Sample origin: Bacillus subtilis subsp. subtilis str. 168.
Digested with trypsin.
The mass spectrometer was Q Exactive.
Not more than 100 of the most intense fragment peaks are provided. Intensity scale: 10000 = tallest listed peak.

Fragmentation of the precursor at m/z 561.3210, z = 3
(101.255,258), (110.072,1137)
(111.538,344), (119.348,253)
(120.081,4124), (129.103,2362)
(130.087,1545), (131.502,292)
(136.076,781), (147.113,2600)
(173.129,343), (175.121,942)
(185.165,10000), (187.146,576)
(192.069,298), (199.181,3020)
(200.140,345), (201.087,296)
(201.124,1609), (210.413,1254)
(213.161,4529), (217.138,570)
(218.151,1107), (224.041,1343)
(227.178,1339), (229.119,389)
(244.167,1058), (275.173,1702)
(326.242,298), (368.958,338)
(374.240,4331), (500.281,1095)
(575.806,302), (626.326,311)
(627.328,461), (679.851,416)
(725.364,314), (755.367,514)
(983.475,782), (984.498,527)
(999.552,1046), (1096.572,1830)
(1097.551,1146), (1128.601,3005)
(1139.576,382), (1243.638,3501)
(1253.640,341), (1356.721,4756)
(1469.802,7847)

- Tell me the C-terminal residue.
  K, that is, lysine.

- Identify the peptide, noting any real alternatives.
  VLILDEPTRGVDVGAK [0.99]

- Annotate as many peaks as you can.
  y1 147.11
y2 218.15
y3 275.17
y4 374.24
y10 999.55
y10 2+ 500.28
y11 1128.60
y12 1243.64
y13 1356.72
y14 1469.80
b2 213.16
b3 326.24
y1-H2O 129.10
y1-NH3 130.09
y2-H2O 200.14
y2-NH3 201.12
a2 185.17
internal LI-CO 199.18
internal LI 227.18
internal LD 229.12
internal PTRGVD 626.33